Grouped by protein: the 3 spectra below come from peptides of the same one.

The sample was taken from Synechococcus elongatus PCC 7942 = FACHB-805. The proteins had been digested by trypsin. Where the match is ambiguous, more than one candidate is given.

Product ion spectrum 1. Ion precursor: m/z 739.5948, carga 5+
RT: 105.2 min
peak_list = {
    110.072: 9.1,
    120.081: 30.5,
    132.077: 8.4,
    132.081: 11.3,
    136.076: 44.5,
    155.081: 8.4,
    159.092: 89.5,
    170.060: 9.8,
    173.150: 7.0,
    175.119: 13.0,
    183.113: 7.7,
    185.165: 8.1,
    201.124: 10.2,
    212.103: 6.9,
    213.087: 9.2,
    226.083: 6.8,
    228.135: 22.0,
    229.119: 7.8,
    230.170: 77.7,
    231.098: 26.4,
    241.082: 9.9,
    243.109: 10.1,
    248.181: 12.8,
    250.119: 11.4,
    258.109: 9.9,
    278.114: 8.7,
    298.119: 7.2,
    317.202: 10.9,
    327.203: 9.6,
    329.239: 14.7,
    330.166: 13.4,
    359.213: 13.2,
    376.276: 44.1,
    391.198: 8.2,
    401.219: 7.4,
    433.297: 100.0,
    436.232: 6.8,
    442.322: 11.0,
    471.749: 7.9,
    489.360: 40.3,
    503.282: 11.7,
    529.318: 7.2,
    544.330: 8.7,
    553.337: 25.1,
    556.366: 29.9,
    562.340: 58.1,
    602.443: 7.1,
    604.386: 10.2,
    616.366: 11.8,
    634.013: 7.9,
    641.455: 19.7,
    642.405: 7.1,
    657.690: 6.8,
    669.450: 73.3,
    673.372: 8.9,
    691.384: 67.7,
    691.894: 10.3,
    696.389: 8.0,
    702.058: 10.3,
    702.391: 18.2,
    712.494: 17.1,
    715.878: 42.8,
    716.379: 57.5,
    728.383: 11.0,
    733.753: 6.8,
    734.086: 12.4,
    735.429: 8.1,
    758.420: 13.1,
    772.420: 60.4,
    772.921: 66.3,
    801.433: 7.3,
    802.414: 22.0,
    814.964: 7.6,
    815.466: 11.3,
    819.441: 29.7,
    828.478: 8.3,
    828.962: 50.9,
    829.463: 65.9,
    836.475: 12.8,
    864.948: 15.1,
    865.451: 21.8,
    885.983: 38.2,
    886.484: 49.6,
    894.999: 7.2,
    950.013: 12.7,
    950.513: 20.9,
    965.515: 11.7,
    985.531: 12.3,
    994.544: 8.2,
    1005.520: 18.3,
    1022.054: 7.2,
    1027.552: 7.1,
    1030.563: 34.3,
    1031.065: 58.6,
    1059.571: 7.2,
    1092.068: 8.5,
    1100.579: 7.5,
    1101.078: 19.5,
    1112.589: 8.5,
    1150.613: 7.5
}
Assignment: [+229.1629]-SWITEAERVELLNQATEVINYWQEEGK[+229.1629]
Assignment confidence: secure, 99%
Competing matches: none
Marked peaks: 136.076 [imm Y]; 159.092 [imm W]; 230.170 [whole tag]; 317.202 [b1]; 327.203 [int. VIN]; 330.166 [int. TEV]; 376.276 [y1]; 391.198 [int. INY]; 401.219 [y5-H2O^2+]; 433.297 [y2]; 503.282 [b2]; 544.330 [y3-H2O]; 562.340 [y3]; 616.366 [b3]; 673.372 [y4-H2O]; 691.384 [y4]; 715.878 [b10^2+]; 716.379 [b10^2+ isotope]; 772.420 [b11^2+]; 772.921 [b11^2+ isotope]; 801.433 [y5-H2O]; 802.414 [y5-NH3]; 819.441 [y5]; 828.962 [b12^2+]; 829.463 [b12^2+ isotope]; 885.983 [b13^2+]; 886.484 [b13^2+ isotope]; 950.013 [b14^2+]; 950.513 [b14^2+ isotope]; 985.531 [b15^2+]; 1005.520 [y6]; 1027.552 [b16-NH3^2+]; 1092.068 [b17-NH3^2+]; 1100.579 [b17^2+]
Apparently also in the isolation window: [+229.1629]-EIK[+229.1629]FEFETMDK[+229.1629]L, charge 3, m/z 739.76; its peaks: 489.360 [y2]; 604.386 [y3]; 735.429 [y4]; 836.475 [y5]; 965.515 [y6]; 1112.589 [y7]

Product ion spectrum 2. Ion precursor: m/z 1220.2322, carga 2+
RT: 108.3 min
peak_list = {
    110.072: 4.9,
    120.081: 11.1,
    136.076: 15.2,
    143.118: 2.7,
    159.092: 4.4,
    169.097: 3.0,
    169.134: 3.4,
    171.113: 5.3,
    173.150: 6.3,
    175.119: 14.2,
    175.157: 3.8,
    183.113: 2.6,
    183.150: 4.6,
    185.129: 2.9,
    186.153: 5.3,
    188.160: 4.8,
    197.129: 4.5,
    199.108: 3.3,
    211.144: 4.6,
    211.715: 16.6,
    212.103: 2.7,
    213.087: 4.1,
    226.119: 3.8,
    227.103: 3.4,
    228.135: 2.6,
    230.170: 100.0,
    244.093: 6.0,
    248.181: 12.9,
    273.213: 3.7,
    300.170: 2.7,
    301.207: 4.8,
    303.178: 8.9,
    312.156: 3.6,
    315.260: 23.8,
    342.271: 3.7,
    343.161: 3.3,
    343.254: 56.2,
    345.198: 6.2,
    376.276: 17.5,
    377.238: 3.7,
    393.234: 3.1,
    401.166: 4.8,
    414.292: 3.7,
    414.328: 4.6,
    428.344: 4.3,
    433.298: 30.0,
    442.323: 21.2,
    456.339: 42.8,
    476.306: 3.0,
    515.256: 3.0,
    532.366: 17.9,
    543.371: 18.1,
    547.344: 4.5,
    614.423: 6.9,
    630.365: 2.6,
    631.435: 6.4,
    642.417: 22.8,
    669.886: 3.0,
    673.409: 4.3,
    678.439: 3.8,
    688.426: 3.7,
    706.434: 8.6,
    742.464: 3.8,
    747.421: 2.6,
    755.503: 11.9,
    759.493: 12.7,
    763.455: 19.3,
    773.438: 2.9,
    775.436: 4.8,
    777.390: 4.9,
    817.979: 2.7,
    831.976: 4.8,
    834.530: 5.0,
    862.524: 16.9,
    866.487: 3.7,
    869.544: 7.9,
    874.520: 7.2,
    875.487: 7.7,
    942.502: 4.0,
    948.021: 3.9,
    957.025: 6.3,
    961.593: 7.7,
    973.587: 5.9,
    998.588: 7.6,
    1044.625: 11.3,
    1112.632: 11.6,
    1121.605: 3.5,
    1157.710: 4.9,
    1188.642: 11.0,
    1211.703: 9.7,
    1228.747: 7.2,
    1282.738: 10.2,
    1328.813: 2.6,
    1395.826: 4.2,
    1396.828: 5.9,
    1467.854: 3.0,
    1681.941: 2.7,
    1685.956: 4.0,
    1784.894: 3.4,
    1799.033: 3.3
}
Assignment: [+229.1629]-ILWLNENVAIAVDQVVGK[+229.1629]
Assignment confidence: secure, 99%
Competing matches: none
Marked peaks: 143.118 [int. VA-CO]; 159.092 [imm W]; 171.113 [int. VA]; 185.129 [int. AI]; 228.135 [int. LN]; 230.170 [whole tag]; 244.093 [int. NE]; 300.170 [int. LW]; 315.260 [a1]; 343.161 [int. ENV]; 343.254 [b1]; 376.276 [y1]; 428.344 [a2]; 433.298 [y2]; 456.339 [b2]; 532.366 [y3]; 614.423 [a3]; 631.435 [y4]; 642.417 [b3]; 742.464 [y5-NH3]; 755.503 [b4]; 759.493 [y5]; 869.544 [b5]; 874.520 [y6]; 973.587 [y7]; 998.588 [b6]; 1044.625 [y8]; 1112.632 [b7]; 1157.710 [y9]; 1211.703 [b8]; 1228.747 [y10]; 1282.738 [b9]; 1395.826 [b10]; 1396.828 [b10 isotope]

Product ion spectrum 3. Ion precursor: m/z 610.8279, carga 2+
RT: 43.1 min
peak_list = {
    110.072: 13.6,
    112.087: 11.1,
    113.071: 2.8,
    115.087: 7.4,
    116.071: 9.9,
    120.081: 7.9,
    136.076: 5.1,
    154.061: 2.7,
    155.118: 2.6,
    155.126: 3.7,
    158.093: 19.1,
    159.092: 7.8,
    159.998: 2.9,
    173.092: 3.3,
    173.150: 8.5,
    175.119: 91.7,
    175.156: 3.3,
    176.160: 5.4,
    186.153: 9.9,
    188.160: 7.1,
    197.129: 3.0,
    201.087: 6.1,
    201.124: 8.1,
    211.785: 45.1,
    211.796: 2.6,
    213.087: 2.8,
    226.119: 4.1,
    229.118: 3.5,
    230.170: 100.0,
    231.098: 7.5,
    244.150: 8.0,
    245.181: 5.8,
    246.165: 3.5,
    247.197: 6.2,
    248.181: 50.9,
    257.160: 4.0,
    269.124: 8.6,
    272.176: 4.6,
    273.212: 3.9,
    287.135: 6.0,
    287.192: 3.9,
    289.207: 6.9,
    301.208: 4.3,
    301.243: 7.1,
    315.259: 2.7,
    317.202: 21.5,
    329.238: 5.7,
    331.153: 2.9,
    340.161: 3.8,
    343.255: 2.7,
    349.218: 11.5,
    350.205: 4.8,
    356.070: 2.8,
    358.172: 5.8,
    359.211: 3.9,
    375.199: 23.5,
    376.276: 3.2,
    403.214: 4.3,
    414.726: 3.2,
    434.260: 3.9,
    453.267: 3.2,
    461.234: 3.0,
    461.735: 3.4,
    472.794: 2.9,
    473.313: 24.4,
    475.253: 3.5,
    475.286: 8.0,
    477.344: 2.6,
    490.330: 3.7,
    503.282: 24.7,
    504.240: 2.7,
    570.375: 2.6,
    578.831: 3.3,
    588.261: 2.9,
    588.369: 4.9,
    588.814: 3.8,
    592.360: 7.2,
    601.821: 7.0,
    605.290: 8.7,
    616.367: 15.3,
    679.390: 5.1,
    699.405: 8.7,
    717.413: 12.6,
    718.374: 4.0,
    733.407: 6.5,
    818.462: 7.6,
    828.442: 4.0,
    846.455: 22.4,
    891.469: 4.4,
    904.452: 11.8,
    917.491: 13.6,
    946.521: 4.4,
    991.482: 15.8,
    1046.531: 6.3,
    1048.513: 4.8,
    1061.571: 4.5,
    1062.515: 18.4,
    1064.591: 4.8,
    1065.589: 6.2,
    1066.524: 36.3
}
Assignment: [+229.1629]-SWITEAER
Assignment confidence: secure, 99%
Competing matches: none
Marked peaks: 112.087 [imm R-NH3]; 158.093 [y1-NH3]; 159.092 [imm W]; 175.119 [y1]; 230.170 [whole tag]; 287.135 [y2-NH3]; 289.207 [a1]; 317.202 [b1]; 358.172 [y3-NH3]; 375.199 [y3]; 475.286 [a2]; 503.282 [b2]; 504.240 [y4]; 588.261 [y5-NH3]; 588.369 [a3]; 601.821 [p-H2O^2+]; 605.290 [y5]; 616.367 [b3]; 699.405 [b4-H2O]; 717.413 [b4]; 718.374 [y6]; 818.462 [a5]; 828.442 [b5-H2O]; 846.455 [b5]; 904.452 [y7]; 917.491 [b6]; 1046.531 [b7]

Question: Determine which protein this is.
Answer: Probable small ribosomal subunit protein cS23 (mut3G, O05161).

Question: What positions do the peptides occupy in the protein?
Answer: ILWLNENVAIAVDQVVGK (21-38), SWITEAER (66-73), SWITEAERVELLNQATEVINYWQEEGK (66-92).

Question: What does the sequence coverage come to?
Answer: 45 out of 112 residues (40%).